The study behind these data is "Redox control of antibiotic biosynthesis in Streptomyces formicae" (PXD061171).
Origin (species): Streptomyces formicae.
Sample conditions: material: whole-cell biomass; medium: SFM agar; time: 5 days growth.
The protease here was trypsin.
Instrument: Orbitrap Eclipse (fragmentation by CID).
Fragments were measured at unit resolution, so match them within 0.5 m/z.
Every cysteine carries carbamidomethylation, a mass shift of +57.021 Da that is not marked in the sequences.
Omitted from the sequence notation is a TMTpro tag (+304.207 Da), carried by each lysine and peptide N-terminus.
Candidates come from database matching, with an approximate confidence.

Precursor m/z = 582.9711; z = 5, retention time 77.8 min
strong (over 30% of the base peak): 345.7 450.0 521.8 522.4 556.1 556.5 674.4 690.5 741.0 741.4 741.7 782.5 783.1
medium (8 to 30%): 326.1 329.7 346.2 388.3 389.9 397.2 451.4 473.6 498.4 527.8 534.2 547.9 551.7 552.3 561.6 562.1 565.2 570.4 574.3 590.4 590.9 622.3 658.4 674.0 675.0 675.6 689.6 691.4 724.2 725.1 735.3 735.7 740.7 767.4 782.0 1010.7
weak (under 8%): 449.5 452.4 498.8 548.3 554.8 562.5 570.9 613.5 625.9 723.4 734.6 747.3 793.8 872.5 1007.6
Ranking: {"FVALKPLDAPAGKPAAK": "secure"}
PTMs: only the fixed ones
Calculated monoisotopic mass: 2909.8213 Da
Mass error: -0.7 ppm
Cleavages seen: 10 of 16
Protein match: serine-type D-Ala-D-Ala carboxypeptidase (KY5_3489c, A0A291QAI1)
Protein positions: 502-518
Order not shown by the fragments: F1-A3, L4-K5, P6-L7, A11-G12, P14-A15
Explained peaks: 450.0: y8³⁺ | 690.5: y4 | 674.4: y8²⁺ | 782.5: b9²⁺ | 741.4: b13³⁺ | 345.7: y4²⁺ | 522.4: y2 | 691.4: y4 M+1 | 451.4: y1 | 622.3: b3 | 689.6: b7²⁺ | 767.4: y10²⁺ | 562.1: y5²⁺ | 625.9: y7²⁺ | 872.5: y12²⁺ | 747.3: b8²⁺